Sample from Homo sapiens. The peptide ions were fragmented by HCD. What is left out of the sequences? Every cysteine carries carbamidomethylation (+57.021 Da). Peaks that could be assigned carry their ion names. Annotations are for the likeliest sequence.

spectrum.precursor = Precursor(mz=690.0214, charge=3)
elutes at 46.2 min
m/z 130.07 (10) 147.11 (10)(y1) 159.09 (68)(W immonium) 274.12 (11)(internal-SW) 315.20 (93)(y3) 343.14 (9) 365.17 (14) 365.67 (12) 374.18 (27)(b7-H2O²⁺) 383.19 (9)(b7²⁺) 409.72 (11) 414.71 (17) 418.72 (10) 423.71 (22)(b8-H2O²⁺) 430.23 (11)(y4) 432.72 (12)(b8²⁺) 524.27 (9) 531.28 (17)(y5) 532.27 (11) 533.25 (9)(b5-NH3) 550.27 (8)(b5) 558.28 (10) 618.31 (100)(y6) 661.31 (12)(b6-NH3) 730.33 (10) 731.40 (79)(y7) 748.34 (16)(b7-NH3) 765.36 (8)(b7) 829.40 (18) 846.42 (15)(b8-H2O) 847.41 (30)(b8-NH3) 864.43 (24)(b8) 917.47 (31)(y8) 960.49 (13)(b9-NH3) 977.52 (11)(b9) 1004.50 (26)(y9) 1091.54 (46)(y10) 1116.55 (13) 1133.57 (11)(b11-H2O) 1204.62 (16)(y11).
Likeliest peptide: QANVHQSVISSWLSTDPAK (prob. 0.99)
Calculated monoisotopic mass: 2067.0385 Da
Precursor mass error: +1.9 ppm
Share of listed intensity explained: 83%
Source protein: Nucleoporin Nup43 (NUP43, Q8NFH3)
Taxon: Homo sapiens
Observed mass: 2067.042 Da
Residues the ladder does not order: Q1-H5, Q6-S7, P17-A18